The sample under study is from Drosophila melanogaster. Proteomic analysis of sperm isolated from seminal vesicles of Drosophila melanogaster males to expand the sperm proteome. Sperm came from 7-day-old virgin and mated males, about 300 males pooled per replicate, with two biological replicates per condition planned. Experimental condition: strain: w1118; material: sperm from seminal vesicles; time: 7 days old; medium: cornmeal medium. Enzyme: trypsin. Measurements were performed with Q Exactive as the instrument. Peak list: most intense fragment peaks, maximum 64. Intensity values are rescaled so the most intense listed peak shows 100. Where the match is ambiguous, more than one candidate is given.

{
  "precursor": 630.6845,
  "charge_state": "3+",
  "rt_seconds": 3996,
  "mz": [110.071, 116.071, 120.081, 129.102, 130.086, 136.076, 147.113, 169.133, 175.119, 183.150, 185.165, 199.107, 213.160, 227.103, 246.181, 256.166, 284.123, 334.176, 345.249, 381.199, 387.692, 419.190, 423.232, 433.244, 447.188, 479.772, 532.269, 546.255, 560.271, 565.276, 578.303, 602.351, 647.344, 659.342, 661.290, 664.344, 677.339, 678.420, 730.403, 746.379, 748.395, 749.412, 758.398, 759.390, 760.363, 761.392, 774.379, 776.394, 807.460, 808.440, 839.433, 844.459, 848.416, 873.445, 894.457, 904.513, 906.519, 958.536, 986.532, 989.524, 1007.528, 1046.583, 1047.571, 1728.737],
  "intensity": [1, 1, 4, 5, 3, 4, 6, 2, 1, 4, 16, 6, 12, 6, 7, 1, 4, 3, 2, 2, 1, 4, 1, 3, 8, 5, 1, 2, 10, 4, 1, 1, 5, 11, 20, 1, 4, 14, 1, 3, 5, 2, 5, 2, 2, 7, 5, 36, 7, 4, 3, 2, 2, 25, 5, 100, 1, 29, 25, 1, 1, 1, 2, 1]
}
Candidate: VLYRDEPIPEGYIVVK
Assignment confidence: 0.99
Other candidates: none found
Error: +1.0 ppm; Intensity explained: 76%; Organism: Drosophila melanogaster; Neutral mass: 1889.032 Da; Residues whose order the peaks leave open: V1-L2, Y3-D5, G11-I13
Identified fragments: {"147.113": "y1", "246.181": "y2", "345.249": "y3", "678.420": "y6", "807.460": "y7", "904.513": "y8", "213.160": "b2", "647.344": "b5", "776.394": "b6", "873.445": "b7", "986.532": "b8", "129.102": "y1-H2O", "130.086": "y1-NH3", "185.165": "a2", "748.395": "a6", "958.536": "a8", "199.107": "int. EP-CO", "227.103": "int. EP", "284.123": "int. PEG", "334.176": "int. GYI", "433.244": "int. GYIV", "447.188": "int. PEGY", "560.271": "int. PEGYI", "659.342": "int. PEGYIV", "136.076": "immonium Y"}